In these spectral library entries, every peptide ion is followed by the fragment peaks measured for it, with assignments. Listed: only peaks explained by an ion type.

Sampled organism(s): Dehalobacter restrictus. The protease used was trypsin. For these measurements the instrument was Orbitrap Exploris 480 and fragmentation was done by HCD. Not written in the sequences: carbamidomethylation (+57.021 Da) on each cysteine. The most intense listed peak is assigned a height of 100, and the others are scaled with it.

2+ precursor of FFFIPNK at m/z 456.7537
120.081 100 [imm. F], 129.102 7 [y(1)-H2O], 130.086 2 [y(1)-NH3], 147.113 5 [y(1)], 183.149 1 [int(IP-CO)],
184.108 1 [int(PN-CO)], 211.144 1 [int(IP)], 212.103 11 [int(PN)], 244.130 2 [y(2)-NH3], 261.156 8 [y(2)],
267.150 31 [a(2)], 295.144 11 [b(2)], 340.199 4 [y(3)-H2O], 341.182 6 [y(3)-NH3], 358.208 62 [y(3)],
471.292 7 [y(4)], 618.361 6 [y(5)], 765.429 3 [y(6)]
Assignment confidence: high, 99%